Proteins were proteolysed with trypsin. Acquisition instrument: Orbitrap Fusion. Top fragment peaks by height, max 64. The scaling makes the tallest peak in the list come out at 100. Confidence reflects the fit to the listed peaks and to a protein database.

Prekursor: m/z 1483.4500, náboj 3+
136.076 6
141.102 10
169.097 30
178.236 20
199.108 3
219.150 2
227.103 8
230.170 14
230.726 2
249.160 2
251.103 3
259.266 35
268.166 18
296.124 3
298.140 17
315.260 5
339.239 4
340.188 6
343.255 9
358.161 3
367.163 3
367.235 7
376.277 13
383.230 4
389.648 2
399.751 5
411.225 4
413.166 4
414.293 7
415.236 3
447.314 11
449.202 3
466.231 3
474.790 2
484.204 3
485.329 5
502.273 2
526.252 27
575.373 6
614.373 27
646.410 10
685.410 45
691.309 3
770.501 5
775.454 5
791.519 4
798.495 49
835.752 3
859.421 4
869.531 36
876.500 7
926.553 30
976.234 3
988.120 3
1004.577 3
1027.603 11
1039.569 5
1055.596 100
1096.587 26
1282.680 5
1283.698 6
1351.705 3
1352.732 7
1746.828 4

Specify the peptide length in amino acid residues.
Its length is 39 residues.

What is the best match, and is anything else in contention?
1. (tmt)-IAAEAIAGEPAEIDYLGIPAVVFSEPELASVGYTEAQAK(tmt) (high)

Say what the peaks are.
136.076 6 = immonium Y
141.102 10 = int PA-CO
169.097 30 = int PA
178.236 20 = n/a
199.108 3 = int EP-CO
219.150 2 = n/a
227.103 8 = int EP
230.170 14 = tag ion
230.726 2 = n/a
249.160 2 = n/a
251.103 3 = n/a
259.266 35 = n/a
268.166 18 = int GIP
296.124 3 = n/a
298.140 17 = int EPA
315.260 5 = a(1)
339.239 4 = n/a
340.188 6 = int PEL
343.255 9 = b(1)
358.161 3 = int EID
367.163 3 = n/a
367.235 7 = int PAVV
376.277 13 = y(1)
383.230 4 = n/a
389.648 2 = n/a
399.751 5 = n/a
411.225 4 = int PAEI
413.166 4 = n/a
414.293 7 = b(2)
415.236 3 = n/a
447.314 11 = y(2)
449.202 3 = int DYLG
466.231 3 = n/a
474.790 2 = n/a
484.204 3 = n/a
485.329 5 = b(3)
502.273 2 = n/a
526.252 27 = int PAEID
575.373 6 = y(3)
614.373 27 = b(4)
646.410 10 = y(4)
685.410 45 = b(5)
691.309 3 = n/a
770.501 5 = a(6)
775.454 5 = y(5)
791.519 4 = n/a
798.495 49 = b(6)
835.752 3 = n/a
859.421 4 = n/a
869.531 36 = b(7)
876.500 7 = y(6)
926.553 30 = b(8)
976.234 3 = n/a
988.120 3 = n/a
1004.577 3 = n/a
1027.603 11 = a(9)
1039.569 5 = y(7)
1055.596 100 = b(9)
1096.587 26 = y(8)
1282.680 5 = y(10)
1283.698 6 = n/a
1351.705 3 = n/a
1352.732 7 = b(12)
1746.828 4 = n/a

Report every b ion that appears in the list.
b1, b2, b3, b4, b5, b6, b7, b8, b9 and b12.

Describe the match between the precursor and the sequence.
Using the theoretical m/z of 1483.4558, one obtains an error of -3.9 ppm.